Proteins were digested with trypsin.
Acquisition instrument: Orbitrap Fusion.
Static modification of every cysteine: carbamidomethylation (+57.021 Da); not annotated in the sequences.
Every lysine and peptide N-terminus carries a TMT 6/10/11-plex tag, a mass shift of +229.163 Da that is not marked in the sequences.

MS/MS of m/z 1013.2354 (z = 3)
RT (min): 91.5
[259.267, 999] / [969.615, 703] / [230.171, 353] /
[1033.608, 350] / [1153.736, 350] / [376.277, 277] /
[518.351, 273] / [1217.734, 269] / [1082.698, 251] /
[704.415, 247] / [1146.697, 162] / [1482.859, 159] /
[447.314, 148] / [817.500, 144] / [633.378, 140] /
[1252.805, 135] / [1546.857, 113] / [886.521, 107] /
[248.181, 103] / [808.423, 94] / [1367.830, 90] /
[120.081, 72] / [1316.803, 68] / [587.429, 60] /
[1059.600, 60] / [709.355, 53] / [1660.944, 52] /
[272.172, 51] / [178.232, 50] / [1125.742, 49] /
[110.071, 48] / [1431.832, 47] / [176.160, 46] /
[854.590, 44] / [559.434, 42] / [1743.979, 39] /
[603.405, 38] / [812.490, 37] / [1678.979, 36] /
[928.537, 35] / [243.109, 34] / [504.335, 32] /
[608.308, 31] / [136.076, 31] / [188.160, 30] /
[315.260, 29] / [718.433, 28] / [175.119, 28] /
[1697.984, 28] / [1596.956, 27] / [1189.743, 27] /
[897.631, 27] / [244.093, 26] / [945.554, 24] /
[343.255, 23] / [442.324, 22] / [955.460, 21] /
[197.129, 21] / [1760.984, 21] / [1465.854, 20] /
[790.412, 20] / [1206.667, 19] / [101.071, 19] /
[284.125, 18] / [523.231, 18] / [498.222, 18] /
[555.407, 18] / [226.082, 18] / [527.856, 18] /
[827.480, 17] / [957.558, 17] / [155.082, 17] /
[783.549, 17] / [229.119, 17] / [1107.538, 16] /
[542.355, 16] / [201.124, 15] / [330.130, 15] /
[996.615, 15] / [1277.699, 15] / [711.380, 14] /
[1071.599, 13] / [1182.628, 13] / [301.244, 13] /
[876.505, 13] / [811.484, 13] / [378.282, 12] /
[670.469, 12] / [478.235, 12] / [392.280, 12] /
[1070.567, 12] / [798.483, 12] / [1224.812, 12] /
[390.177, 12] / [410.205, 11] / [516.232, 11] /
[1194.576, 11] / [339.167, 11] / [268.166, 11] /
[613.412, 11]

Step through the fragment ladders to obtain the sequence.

From precursor m/z 1013.2354 and charge 3+, the neutral mass comes to 3036.684 Da.

y ladder from the C-terminus, baseline water + proton = 19.018:
y1 376.277: +357.259 = K(+229.16)
y2 447.314: +71.037 = A
y3 518.351: +71.037 = A
y4 633.378: +115.027 = D
y5 704.415: +71.037 = A
y6 817.500: +113.085 = L/I
y7 945.554: +128.054 = Q
y8 1059.600: +114.046 = N
y9 1206.667: +147.067 = F
y10 1277.699: +71.032 = A
Whole peptide (MH+) minus the last y ion: 1759.99 = an unread stretch

From the N-terminus, the b series, with one proton (1.007) as its origin:
b1 587.429: +586.422 = K(+229.16) with the terminal +229.16
b ion 1033.608: +446.179 = an unread stretch
b ion 1146.697: +113.089 = L/I
b ion 1217.734: +71.037 = A
b ion 1316.803: +99.069 = V
b ion 1431.832: +115.029 = perhaps D
b ion 1546.857: +115.025 = D
b ion 1760.984: +214.127 = a gap consistent with L/I + T

These singly charged ions give only part of the sequence: K{446.179}LAV{115.029}D{214.127}AFNQLADAAK. Mass does not tell L from I, so L stands for either.

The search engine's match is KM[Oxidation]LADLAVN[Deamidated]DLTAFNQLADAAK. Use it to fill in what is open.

The gap of 446.179 is M[Oxidation]LAD, calculated 446.184.
The gap of 115.029 is N[Deamidated], calculated 115.027.
The gap of 214.127 is LT, calculated 214.132.
The peptide's calculated mass is 3036.677 Da.

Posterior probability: 99%
Marked peaks: 101.071 -> immonium Q, 120.081 -> immonium F, 230.171 -> cleaved tag, 330.130 -> int. VN[Deamidated]D, 376.277 -> y1, 390.177 -> int. FNQ, 447.314 -> y2, 518.351 -> y3, 559.434 -> a1, 587.429 -> b1, 633.378 -> y4, 670.469 -> b2-64, 704.415 -> y5, 783.549 -> b3-64, 817.500 -> y6, 854.590 -> b4-64, 928.537 -> y7-17, 945.554 -> y7, 969.615 -> b5-64, 1033.608 -> b5, 1059.600 -> y8, 1082.698 -> b6-64, 1146.697 -> b6, 1153.736 -> b7-64, 1189.743 -> a7, 1206.667 -> y9, 1217.734 -> b7, 1252.805 -> b8-64, 1277.699 -> y10, 1316.803 -> b8, 1367.830 -> b9-64, 1431.832 -> b9, 1482.859 -> b10-64, 1546.857 -> b10, 1760.984 -> b12